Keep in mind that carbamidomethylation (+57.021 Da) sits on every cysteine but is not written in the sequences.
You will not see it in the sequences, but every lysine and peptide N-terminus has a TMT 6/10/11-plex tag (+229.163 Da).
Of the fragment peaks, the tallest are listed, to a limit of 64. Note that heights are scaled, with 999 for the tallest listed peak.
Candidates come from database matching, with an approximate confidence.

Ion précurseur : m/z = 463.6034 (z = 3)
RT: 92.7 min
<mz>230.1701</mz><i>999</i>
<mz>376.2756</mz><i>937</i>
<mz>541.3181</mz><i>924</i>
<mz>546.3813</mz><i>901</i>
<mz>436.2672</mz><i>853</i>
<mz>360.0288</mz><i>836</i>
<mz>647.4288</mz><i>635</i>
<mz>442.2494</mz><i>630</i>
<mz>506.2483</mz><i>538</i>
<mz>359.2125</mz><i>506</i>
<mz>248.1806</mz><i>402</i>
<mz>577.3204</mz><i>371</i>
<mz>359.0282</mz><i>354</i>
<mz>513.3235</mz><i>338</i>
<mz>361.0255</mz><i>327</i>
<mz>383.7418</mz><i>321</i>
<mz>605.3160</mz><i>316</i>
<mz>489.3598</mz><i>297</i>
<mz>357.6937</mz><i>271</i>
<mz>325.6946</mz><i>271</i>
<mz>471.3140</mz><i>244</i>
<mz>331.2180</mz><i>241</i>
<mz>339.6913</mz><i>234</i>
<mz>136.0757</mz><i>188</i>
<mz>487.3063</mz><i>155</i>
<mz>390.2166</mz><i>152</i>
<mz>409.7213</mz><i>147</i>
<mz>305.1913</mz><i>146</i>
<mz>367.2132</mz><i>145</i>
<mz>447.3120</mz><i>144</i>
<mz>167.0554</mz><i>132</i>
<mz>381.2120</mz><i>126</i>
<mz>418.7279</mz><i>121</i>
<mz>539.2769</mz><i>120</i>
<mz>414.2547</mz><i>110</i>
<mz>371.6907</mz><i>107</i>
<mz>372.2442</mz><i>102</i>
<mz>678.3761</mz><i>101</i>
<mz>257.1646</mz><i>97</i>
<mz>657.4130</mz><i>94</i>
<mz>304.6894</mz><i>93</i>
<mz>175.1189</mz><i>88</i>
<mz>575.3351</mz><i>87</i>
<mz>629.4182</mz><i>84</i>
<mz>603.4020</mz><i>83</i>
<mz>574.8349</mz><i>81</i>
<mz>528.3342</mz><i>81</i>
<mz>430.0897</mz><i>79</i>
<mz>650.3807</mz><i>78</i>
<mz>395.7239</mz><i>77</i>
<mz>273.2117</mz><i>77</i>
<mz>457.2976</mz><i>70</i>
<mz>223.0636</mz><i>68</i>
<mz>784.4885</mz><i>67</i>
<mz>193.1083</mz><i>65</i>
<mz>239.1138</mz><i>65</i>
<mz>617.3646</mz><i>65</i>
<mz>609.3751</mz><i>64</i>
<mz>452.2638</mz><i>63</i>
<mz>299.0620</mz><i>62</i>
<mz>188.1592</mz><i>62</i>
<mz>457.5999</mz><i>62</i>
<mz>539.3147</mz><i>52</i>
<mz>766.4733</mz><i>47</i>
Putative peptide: EM(+15.99)VHTGLK
Probability correct: 99%
Formula: C55[13C]8H107N13[15N]2O17S; Calculated mass: 1387.7899 Da; Mass error: -1.1 ppm; Source protein: Adenylyl cyclase-associated protein 1 (CAP1, Q01518); Peptide ends: one end was not made by the enzyme; Order taken from the database: none
Identified fragments: 376.2756 [y1+ +K] | 489.3598 [y2+ +L] | 546.3813 [y3+ +G] | 647.4288 [y4+ +T] | 784.4885 [y5+ +H] | 359.2125 [b1+ +E] | 506.2483 [b2+ +M(+15.99)] | 605.3160 [b3+ +V] | 371.6907 [b4++ +H] | 629.4182 [y4-H2O+] | 766.4733 [y5-H2O+] | 383.7418 [y5-H2O++] | 442.2494 [b2-CH4SO+] | 541.3181 [b3-CH4SO+] | 678.3761 [b4-CH4SO+] | 331.2180 [a1+] | 577.3204 [a3+] | 457.5999 [p-H2O+++] | 230.1701 [intact tag]

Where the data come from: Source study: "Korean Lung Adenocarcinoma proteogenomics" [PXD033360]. Taxon: Homo sapiens. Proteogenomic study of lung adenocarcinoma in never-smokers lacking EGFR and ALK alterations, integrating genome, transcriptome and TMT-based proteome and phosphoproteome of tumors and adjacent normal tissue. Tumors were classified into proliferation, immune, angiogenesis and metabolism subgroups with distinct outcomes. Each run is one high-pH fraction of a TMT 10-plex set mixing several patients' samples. The digestion used trypsin. Data were collected with HCD fragmentation on Q Exactive.